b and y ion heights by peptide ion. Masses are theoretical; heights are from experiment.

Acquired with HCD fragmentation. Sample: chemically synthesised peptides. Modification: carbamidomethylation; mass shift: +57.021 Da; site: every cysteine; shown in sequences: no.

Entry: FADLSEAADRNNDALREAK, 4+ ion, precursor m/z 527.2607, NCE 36
147.113;5% y1
218.150;7% y2
219.113;17% b2
334.140;14% b3
344.211;3% y6++
481.915;2% y13+++
503.294;3% y4
553.940;5% y15+++
587.283;3% b16+++
593.818;15% y10++
616.378;3% y5
630.298;1% b17+++
651.331;7% y11++
686.850;26% y12++
687.415;13% y6
722.369;60% y13++
786.890;33% y14++
802.442;3% y7
830.406;100% y15++
886.948;8% y16++
916.485;1% y8
944.461;3% y17++
1030.528;1% y9

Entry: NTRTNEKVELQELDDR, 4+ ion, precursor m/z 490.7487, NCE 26
175.119;15% y1
216.098;3% b2
259.632;14% y4++
290.146;52% y2
372.199;5% b3
395.879;3% b10+++
405.173;100% y3
422.717;3% b7++
438.565;5% b11+++
472.251;7% b8++
473.247;4% b4
481.579;2% b12+++
518.257;75% y4
536.773;35% b9++
582.299;3% y14+++
587.290;4% b5
593.315;65% b10++
615.982;5% y15+++
647.299;79% y5
657.344;24% b11++
716.332;16% b6
721.865;31% b12++
775.358;2% y6
844.427;4% b7
943.496;2% b8